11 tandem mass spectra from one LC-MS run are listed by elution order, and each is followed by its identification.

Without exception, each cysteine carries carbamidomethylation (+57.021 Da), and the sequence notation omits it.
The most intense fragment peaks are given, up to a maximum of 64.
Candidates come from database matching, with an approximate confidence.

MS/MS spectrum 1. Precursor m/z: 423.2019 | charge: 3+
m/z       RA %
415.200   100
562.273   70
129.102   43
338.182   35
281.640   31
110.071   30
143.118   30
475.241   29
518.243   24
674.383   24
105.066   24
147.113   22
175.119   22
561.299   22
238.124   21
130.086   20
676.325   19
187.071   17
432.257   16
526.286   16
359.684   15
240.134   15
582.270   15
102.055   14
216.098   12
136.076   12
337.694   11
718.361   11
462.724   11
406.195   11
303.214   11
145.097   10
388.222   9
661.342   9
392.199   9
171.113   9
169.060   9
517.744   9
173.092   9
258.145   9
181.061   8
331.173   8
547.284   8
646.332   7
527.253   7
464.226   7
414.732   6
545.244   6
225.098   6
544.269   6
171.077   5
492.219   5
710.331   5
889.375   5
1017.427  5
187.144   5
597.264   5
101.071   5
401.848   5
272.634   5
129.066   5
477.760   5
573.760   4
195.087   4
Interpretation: SQQAEREYEK
Confidence in the match: strong, 90%
Intensity explained: 31% | Backbone bonds with an ion: 4 of 9 | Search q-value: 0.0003
Marked peaks:
147.113,y(1)
462.724,y(7)++
216.098,b(2)
415.200,b(4)
129.102,y(1)-H2O
130.086,y(1)-NH3
258.145,y(2)-H2O
517.744,y(8)-H2O++
518.243,y(8)-NH3++
582.270,y(9)-NH3++
406.195,b(7)-H2O++
101.071,imm Q
102.055,imm E
136.076,imm Y

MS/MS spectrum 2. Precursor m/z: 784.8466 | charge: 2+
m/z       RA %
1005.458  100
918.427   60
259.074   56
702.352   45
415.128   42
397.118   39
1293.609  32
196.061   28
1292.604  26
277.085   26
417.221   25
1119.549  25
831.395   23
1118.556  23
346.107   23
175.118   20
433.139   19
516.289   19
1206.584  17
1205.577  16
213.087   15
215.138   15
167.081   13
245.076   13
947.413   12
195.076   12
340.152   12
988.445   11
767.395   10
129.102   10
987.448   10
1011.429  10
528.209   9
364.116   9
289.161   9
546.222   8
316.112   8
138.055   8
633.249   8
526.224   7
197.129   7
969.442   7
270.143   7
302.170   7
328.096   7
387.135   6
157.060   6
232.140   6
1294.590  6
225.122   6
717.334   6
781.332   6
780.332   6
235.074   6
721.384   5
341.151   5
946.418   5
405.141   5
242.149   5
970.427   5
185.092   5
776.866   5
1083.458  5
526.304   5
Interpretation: EM[+15.9949]SSLSSEGEVQNR
Confidence in the match: very strong, 99%
Intensity explained: 58% | Backbone bonds with an ion: 10 of 13 | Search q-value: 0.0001
Marked peaks:
175.118,y(1)
289.161,y(2)
417.221,y(3)
516.289,y(4)
702.352,y(6)
831.395,y(7)
918.427,y(8)
1005.458,y(9)
1205.577,y(11)
1292.604,y(12)
277.085,b(2)
364.116,b(3)
987.448,y(9)-H2O
213.087,b(2)-CH4SO
259.074,b(2)-H2O
346.107,b(3)-H2O
433.139,b(4)-H2O
546.222,b(5)-H2O
633.249,b(6)-H2O
235.074,int. M[+15.9949]S
316.112,int. EGE
988.445,y(9)-H2O isotope
1206.584,y(11) isotope
1293.609,y(12) isotope

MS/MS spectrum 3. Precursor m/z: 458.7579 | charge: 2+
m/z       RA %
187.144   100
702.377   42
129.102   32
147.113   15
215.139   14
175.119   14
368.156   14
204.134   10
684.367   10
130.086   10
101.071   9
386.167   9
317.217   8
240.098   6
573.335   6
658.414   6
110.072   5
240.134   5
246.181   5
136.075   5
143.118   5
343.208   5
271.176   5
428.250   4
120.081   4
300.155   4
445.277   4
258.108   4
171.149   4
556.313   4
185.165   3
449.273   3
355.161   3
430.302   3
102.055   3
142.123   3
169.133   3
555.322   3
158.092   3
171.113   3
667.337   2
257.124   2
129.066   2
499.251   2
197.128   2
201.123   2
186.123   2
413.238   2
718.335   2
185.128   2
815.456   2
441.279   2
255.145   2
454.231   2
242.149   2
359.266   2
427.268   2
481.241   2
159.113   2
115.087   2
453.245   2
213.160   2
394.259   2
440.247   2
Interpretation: TIEQQIGK
Confidence in the match: very strong, 99%
Intensity explained: 74% | Backbone bonds with an ion: 7 of 7 | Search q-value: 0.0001
Marked peaks:
147.113,y(1)
204.134,y(2)
317.217,y(3)
445.277,y(4)
573.335,y(5)
702.377,y(6)
815.456,y(7)
215.139,b(2)
129.102,y(1)-H2O
130.086,y(1)-NH3
186.123,y(2)-H2O
427.268,y(4)-H2O
428.250,y(4)-NH3
556.313,y(5)-NH3
684.367,y(6)-H2O
197.128,b(2)-H2O
454.231,b(4)-H2O
187.144,a(2)
143.118,int. IG-CO
171.113,int. IG
240.098,int. EQ-H2O
242.149,int. QI
257.124,int. QQ
258.108,int. EQ
368.156,int. EQQ-H2O
386.167,int. EQQ
499.251,int. IEQQ
101.071,imm Q
102.055,imm E

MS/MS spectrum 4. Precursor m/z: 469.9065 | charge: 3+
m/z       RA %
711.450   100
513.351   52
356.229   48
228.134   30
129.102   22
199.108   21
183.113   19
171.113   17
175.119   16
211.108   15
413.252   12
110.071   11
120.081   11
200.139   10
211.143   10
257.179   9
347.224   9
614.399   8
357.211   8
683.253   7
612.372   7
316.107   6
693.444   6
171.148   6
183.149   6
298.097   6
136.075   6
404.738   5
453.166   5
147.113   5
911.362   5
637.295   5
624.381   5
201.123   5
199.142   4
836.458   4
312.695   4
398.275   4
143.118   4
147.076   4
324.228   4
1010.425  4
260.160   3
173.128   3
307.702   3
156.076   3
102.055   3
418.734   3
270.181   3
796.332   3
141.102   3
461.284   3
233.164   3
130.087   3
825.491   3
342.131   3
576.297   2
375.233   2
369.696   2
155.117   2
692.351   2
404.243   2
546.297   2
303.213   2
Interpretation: KAVVVDITEHCH
Confidence in the match: strong, 90%
Intensity explained: 16% | Backbone bonds with an ion: 8 of 11 | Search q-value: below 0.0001
Marked peaks:
156.076,y(1)
316.107,y(2)
453.166,y(3)
683.253,y(5)
342.131,y(5)++
796.332,y(6)
911.362,y(7)
1010.425,y(8)
200.139,b(2)
398.275,b(4)
612.372,b(6)
298.097,y(2)-H2O
183.113,b(2)-NH3
141.102,b(3)-H2O++
102.055,imm E
110.071,imm H

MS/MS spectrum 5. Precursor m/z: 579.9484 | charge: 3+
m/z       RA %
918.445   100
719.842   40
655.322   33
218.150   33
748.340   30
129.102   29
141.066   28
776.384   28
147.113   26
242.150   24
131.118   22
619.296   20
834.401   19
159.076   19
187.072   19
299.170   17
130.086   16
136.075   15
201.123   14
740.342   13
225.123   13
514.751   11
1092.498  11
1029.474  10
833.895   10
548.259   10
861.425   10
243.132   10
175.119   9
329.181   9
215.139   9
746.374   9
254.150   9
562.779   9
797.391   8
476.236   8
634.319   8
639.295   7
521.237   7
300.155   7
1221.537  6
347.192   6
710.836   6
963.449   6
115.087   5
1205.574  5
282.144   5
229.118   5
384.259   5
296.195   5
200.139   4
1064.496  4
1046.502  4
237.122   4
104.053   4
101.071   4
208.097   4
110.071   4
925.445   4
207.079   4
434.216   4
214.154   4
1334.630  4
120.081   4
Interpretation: ADLEAQRDVTYEEAK
Confidence in the match: very strong, 99%
Intensity explained: 44% | Backbone bonds with an ion: 10 of 14 | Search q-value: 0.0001
Marked peaks:
147.113,y(1)
218.150,y(2)
347.192,y(3)
476.236,y(4)
639.295,y(5)
740.342,y(6)
655.322,y(11)++
719.842,y(12)++
776.384,y(13)++
833.895,y(14)++
187.072,b(2)
300.155,b(3)
129.102,y(1)-H2O
130.086,y(1)-NH3
200.139,y(2)-H2O
201.123,y(2)-NH3
329.181,y(3)-H2O
710.836,y(12)-H2O++
282.144,b(3)-H2O
159.076,a(2)
101.071,imm Q
136.075,imm Y
834.401,y(14)++ isotope

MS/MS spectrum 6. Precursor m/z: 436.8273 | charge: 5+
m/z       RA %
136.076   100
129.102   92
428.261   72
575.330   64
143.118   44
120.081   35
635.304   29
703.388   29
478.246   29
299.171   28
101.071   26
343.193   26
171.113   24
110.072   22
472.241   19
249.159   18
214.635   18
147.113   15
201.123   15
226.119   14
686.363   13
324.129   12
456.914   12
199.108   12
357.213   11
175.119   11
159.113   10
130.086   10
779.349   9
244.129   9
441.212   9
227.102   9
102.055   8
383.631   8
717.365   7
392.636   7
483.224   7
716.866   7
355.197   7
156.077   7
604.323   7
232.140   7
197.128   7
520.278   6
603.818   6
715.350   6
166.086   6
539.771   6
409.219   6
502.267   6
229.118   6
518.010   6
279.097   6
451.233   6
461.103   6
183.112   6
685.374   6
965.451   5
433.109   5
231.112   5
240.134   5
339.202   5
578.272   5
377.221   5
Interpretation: LYDKIDPEKLSVNSHFM[+15.9949]K
Confidence in the match: very strong, 99%
Intensity explained: 44% | Backbone bonds with an ion: 9 of 17 | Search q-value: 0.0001
Marked peaks:
147.113,y(1)
441.212,y(3)
578.272,y(4)
779.349,y(6)
965.451,y(8)
483.224,y(8)++
539.771,y(9)++
603.818,y(10)++
716.866,y(12)++
478.246,y(12)+++
520.278,b(4)
129.102,y(1)-H2O
130.086,y(1)-NH3
715.350,y(6)-CH4SO
502.267,b(4)-H2O
249.159,a(2)
355.197,int. PEK
357.213,int. DKI
472.241,int. DKID
102.055,imm E
110.072,imm H
120.081,imm F
136.076,imm Y
604.323,y(10)++ isotope
717.365,y(12)++ isotope

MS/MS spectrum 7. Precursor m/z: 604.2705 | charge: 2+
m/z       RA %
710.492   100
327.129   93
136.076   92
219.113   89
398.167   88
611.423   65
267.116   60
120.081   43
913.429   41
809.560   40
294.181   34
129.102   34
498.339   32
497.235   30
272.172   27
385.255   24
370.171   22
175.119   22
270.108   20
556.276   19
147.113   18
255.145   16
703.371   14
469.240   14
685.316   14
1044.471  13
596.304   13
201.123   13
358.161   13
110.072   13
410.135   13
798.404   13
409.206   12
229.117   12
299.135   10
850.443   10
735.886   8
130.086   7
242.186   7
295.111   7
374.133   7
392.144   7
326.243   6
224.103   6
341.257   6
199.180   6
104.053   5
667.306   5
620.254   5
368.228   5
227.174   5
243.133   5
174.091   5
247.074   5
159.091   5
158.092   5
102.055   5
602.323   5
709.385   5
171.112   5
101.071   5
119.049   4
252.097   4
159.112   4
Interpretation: YMDIEFDFK
Confidence in the match: very strong, 99%
Intensity explained: 35% | Backbone bonds with an ion: 8 of 8 | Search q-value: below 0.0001
Marked peaks:
147.113,y(1)
294.181,y(2)
409.206,y(3)
556.276,y(4)
685.316,y(5)
798.404,y(6)
913.429,y(7)
1044.471,y(8)
295.111,b(2)
410.135,b(3)
129.102,y(1)-H2O
130.086,y(1)-NH3
667.306,y(5)-H2O
267.116,a(2)
358.161,int. DIE
374.133,int. EFD-H2O
392.144,int. EFD
102.055,imm E
104.053,imm M
120.081,imm F
136.076,imm Y
Another precursor seems to contribute: LKVPPAINQFTQALDR, 3+, precursor 604.34. Ions: y(1) 175.119, b(2) 242.186, b(3) 341.257, y(5) 602.323, y(6) 703.371, y(7) 850.443

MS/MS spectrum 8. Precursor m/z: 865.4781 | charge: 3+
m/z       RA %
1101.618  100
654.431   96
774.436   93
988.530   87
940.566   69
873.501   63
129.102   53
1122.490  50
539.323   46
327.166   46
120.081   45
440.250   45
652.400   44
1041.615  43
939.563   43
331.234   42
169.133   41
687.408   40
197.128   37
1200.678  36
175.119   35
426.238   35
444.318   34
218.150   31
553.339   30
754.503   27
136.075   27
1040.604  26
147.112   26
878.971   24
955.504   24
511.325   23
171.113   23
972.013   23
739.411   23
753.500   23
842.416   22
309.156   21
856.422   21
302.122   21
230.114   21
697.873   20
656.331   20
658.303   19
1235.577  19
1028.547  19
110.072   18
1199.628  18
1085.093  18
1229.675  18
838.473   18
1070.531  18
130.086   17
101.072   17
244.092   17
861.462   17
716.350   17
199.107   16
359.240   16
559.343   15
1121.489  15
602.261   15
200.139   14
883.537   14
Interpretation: VPTQIIWGKQDQVLDVSGADILAK
Confidence in the match: very strong, 99%
Intensity explained: 61% | Backbone bonds with an ion: 16 of 23 | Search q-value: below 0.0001
Marked peaks:
147.112,y(1)
218.150,y(2)
331.234,y(3)
444.318,y(4)
559.343,y(5)
687.408,y(7)
774.436,y(8)
873.501,y(9)
988.530,y(10)
1101.618,y(11)
1200.678,y(12)
878.971,y(17)++
972.013,y(18)++
1028.547,y(19)++
1085.093,y(20)++
197.128,b(2)
426.238,b(4)
539.323,b(5)
652.400,b(6)
838.473,b(7)
697.873,b(12)++
861.462,b(15)++
129.102,y(1)-H2O
130.086,y(1)-NH3
200.139,y(2)-H2O
169.133,a(2)
511.325,a(5)
171.113,int. PT-CO
199.107,int. PT
230.114,int. TQ
244.092,int. QD
309.156,int. PTQ-H2O
327.166,int. PTQ
440.250,int. PTQI
739.411,int. PTQIIW
101.072,imm Q
Another precursor seems to contribute: TFSHELSDFGLESTTGEVPVVAIR, 3+, precursor 864.44. Ions: y(1) 175.119, y(3) 359.240, y(6) 654.431, y(7) 753.500, y(9) 939.563, y(10) 1040.604, b(10) 1121.489

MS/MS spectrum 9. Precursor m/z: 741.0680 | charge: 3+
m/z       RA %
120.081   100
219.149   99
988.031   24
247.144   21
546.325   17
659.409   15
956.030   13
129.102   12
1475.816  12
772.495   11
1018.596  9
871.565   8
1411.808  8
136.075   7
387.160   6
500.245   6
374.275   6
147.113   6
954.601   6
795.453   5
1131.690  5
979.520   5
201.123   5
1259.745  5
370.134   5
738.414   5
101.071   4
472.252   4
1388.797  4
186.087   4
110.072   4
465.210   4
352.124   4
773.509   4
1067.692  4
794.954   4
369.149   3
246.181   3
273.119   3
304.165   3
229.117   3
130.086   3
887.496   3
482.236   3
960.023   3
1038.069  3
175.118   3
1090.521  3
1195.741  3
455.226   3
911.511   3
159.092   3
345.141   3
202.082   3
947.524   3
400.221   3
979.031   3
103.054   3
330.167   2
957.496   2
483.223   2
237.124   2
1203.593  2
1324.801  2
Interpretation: FVGGSGQISEQIM[+15.9949]VLLGDKVK
Confidence in the match: very strong, 99%
Intensity explained: 84% | Backbone bonds with an ion: 16 of 20 | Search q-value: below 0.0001
Marked peaks:
147.113,y(1)
246.181,y(2)
374.275,y(3)
546.325,y(5)
659.409,y(6)
772.495,y(7)
871.565,y(8)
1018.596,y(9)
1131.690,y(10)
1259.745,y(11)
1388.797,y(12)
1475.816,y(13)
738.414,y(13)++
794.954,y(14)++
887.496,y(16)++
988.031,y(19)++
247.144,b(2)
304.165,b(3)
1090.521,b(11)
1203.593,b(12)
129.102,y(1)-H2O
130.086,y(1)-NH3
954.601,y(9)-CH4SO
1195.741,y(11)-CH4SO
1411.808,y(13)-CH4SO
956.030,y(19)-CH4SO++
979.031,y(19)-H2O++
979.520,b(19)-H2O++
219.149,a(2)
186.087,int. GQ
201.123,int. IS
202.082,int. GGS
273.119,int. SGQ
330.167,int. ISE
345.141,int. SEQ
400.221,int. GDKV
101.071,imm Q
120.081,imm F
795.453,y(14)++ isotope

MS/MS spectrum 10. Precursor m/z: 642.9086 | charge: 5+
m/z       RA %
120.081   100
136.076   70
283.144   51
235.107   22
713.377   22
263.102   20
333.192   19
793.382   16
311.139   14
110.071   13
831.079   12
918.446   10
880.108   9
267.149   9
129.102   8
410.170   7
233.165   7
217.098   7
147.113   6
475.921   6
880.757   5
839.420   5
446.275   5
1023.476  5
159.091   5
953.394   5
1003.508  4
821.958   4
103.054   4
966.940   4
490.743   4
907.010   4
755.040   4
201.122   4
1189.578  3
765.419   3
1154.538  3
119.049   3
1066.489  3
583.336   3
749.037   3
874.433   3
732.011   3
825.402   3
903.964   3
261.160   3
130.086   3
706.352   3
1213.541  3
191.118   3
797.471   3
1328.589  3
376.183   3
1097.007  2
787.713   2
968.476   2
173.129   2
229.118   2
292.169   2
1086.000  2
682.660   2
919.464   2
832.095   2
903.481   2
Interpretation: YFFDFLDEQAEKHDIRDEDTIHIWK
Confidence in the match: very strong, 99%
Intensity explained: 81% | Backbone bonds with an ion: 14 of 24 | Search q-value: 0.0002
Marked peaks:
147.113,y(1)
333.192,y(2)
446.275,y(3)
583.336,y(4)
292.169,y(4)++
797.471,y(6)
713.377,y(11)++
475.921,y(11)+++
839.420,y(13)++
1003.508,y(16)++
755.040,y(18)+++
1189.578,y(19)++
793.382,y(19)+++
831.079,y(20)+++
880.108,y(21)+++
918.446,y(22)+++
311.139,b(2)
129.102,y(1)-H2O
130.086,y(1)-NH3
283.144,a(2)
201.122,int. LD-CO
229.118,int. LD
233.165,int. FL-CO
235.107,int. FD-CO
261.160,int. FL
263.102,int. FD
376.183,int. DFL
410.170,int. FFD
110.071,imm H
120.081,imm F
136.076,imm Y
159.091,imm W

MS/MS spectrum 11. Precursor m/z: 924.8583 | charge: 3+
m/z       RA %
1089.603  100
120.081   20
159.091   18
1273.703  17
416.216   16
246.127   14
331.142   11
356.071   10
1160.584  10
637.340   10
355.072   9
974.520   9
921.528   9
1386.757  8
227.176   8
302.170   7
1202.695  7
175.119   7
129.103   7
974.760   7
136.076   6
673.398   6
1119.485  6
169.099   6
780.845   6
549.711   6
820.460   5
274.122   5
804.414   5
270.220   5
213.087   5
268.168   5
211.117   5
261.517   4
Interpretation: AFSWQLLQWLLIALPATFINSAIR
Confidence in the match: strong, 90%
Intensity explained: 61% | Backbone bonds with an ion: 10 of 23 | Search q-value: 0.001
Marked peaks:
175.119,y(1)
673.398,y(6)
820.460,y(7)
921.528,y(8)
1089.603,y(10)
1202.695,y(11)
1273.703,y(12)
974.520,b(8)
1160.584,b(9)
1386.757,b(11)
169.099,int. PA
227.176,int. LL
120.081,imm F
159.091,imm W

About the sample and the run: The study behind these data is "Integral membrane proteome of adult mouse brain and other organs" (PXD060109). This one is from Mus musculus. Recorded for this sample: genotype: wild type; material: intestine; extract: integral membrane fraction (carbonate-extracted); time: adult. The protein sample was treated with trypsin for digestion.